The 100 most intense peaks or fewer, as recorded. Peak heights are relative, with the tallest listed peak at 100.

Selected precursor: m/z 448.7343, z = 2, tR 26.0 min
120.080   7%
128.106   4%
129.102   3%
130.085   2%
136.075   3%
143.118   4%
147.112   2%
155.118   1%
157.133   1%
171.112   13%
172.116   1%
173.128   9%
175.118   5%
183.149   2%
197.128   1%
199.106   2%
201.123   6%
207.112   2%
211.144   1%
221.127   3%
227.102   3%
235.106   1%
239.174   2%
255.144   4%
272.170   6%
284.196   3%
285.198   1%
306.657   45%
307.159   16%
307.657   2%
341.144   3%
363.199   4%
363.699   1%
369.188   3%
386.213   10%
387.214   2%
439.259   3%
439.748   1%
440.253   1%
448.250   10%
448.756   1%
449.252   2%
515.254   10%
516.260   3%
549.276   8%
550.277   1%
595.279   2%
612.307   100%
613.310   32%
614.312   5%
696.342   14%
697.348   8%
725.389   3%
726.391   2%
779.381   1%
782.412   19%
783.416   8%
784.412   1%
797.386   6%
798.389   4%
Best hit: VTFYNPR
Reliability: 99%
Molecular formula: C42H61N11O11; Calculated monoisotopic mass: 895.4552 Da; Mass error: -1.3 ppm; Share of listed intensity explained: 23%; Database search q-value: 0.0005; Protein's organism: Caenorhabditis elegans; Stretches of unproven order: none
Fragment annotation:
120.080,immonium F
136.075,immonium Y
173.128,a2
175.118,y1
201.123,b2
255.144,y2-NH3
272.170,y2
369.188,y3-NH3
386.213,y3
387.214,y3 M+1
549.276,y4
550.277,y4 M+1
696.342,y5
697.348,y5 M+1
779.381,y6-H2O
797.386,y6
798.389,y6 M+1

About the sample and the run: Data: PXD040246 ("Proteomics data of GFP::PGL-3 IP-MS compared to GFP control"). The specimen is from Caenorhabditis elegans. Experimental condition: material: embryos; treatment: heat stress (26 °C); extract: GFP-Trap immunoprecipitation. Proteins were subjected to digestion with trypsin. The instrument in this experiment was Orbitrap Exploris 480; ions were fragmented by HCD.